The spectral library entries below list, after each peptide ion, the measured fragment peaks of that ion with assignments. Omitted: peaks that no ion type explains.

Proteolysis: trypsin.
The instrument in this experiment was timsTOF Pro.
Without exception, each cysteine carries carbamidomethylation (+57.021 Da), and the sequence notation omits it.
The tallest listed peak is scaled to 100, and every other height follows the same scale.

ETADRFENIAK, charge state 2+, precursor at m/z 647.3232
```
{425.184, 3} b7(2+)
{444.220, 4} int(TADR)
{523.762, 4} y9-NH3(2+)
{573.261, 7} b5
{582.808, 6} y10(2+)
{721.391, 3} y6
{849.372, 10} b7
{877.494, 2} y7
{945.409, 10} b8-H2O
{963.408, 32} b8
{1048.500, 28} a9
{1076.497, 13} b9
{1129.525, 4} b10-H2O
{1147.524, 34} b10
{1293.642, 100} precursor
```
P(correct): 0.99

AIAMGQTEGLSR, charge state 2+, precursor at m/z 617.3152
```
{432.258, 12} y4
{489.729, 13} y9(2+)
{561.292, 29} y5
{662.343, 38} y6
{790.394, 45} y7
{830.396, 9} y8-NH3
{847.423, 77} y8
{978.453, 35} y9
{1049.512, 100} y10
```
P(correct): 0.99